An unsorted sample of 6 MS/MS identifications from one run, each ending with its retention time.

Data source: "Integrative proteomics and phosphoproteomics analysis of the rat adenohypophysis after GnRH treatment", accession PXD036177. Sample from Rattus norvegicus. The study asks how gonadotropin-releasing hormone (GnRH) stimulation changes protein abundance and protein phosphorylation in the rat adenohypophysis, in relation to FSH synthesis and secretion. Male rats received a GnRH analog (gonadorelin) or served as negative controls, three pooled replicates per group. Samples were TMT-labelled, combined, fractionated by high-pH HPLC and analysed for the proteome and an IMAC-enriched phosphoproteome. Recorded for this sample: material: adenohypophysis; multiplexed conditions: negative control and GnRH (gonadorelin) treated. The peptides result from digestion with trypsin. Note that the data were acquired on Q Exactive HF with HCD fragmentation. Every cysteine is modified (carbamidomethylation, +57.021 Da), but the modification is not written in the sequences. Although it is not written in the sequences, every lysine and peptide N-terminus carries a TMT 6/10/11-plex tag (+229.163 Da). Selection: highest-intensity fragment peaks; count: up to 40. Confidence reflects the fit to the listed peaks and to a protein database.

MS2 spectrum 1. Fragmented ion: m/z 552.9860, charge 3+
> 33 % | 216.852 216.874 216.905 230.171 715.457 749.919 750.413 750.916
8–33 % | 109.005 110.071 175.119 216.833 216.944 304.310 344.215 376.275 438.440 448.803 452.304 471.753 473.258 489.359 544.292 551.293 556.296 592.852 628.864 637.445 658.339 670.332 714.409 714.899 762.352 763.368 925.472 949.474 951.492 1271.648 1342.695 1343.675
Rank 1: GGEANQRPELK (99%)
Fragment matches:
715.457,y4
230.171,tag ion
471.753,b7 2+
376.275,y1
473.258,b3
658.339,b5
489.359,y2
925.472,b7-NH3
592.852,y8 2+
544.292,b4
344.215,b2
tR = 17.3 min

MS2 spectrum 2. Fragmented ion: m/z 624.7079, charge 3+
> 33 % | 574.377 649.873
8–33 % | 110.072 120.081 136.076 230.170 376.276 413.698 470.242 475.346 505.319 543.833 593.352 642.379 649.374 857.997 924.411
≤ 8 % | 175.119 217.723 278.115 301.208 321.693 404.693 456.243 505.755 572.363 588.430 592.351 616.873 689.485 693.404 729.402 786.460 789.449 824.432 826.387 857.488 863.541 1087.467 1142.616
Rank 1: AEGLEKPDPTK (99%)
Fragment matches:
649.873,b8 2+
574.377,y3
376.276,y1
230.170,tag ion
543.833,b6 2+
786.460,y5
572.363,y6 2+
729.402,b5
301.208,b1
tR = 27.6 min

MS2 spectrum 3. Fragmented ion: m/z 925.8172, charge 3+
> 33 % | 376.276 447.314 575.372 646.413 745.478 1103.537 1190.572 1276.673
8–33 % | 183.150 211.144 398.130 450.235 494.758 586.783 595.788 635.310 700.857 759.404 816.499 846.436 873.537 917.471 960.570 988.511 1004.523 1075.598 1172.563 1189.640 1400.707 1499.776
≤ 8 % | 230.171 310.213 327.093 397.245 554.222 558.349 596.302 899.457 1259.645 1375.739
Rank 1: QCQISAADSPLVSNDSGAVAQAK (99%)
Fragment matches:
646.413,y4
1190.572,b9
575.372,y3
447.314,y2
745.478,y5
376.276,y1
1103.537,b8
1276.673,y11
759.404,b4
960.570,y8
873.537,y7
917.471,b6
988.511,b7
1499.776,b12
1172.563,b9-H2O
1400.707,b11
211.144,int. PL
846.436,b5
1075.598,y9
183.150,int. PL-CO
1189.640,y10
310.213,int. PLV
1375.739,y12
397.245,int. SPLV
230.171,tag ion
1259.645,y11-NH3
899.457,b6-H2O
558.349,y3-NH3
tR = 36.9 min

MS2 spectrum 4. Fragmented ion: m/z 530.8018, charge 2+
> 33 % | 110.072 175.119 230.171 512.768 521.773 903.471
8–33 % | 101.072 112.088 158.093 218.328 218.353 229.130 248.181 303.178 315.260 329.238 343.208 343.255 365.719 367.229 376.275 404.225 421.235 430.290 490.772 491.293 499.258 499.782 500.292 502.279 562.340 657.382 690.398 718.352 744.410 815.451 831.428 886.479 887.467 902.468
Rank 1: LGQESAAR (98%)
Fragment matches:
175.119,y1
230.171,tag ion
815.451,b6
718.352,y7
886.479,b7
158.093,y1-NH3
112.088,R-NH3 immonium
657.382,b4
404.225,y4
343.255,b1
101.072,Q immonium
744.410,b5
229.130,y2-NH3
315.260,a1
tR = 13.7 min

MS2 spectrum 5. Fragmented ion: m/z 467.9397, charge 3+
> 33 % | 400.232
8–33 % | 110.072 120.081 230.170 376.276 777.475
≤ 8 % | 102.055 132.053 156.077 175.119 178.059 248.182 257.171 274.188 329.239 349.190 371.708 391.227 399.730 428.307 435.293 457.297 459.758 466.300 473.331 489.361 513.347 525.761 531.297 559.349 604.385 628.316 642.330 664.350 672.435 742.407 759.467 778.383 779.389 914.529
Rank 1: VHFEFHK (99%)
Fragment matches:
376.276,y1
230.170,tag ion
110.072,H immonium
120.081,F immonium
466.300,b2
257.171,y2 2+
329.239,b1
371.708,b4 2+
742.407,b4
459.758,y5-H2O 2+
102.055,E immonium
tR = 31.1 min

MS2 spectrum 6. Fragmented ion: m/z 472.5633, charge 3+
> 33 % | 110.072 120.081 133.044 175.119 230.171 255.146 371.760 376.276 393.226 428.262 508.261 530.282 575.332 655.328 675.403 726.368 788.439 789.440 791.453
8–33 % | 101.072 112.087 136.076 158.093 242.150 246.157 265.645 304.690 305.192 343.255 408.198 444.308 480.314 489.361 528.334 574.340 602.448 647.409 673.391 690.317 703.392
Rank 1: YDFACHFAR (99%)
Fragment matches:
175.119,y1
110.072,H immonium
230.171,tag ion
120.081,F immonium
508.261,b2
655.328,b3
530.282,y4
726.368,b4
133.044,C(cam) immonium
690.317,y5
136.076,Y immonium
246.157,y2
158.093,y1-NH3
265.645,y4 2+
112.087,R-NH3 immonium
tR = 31.7 min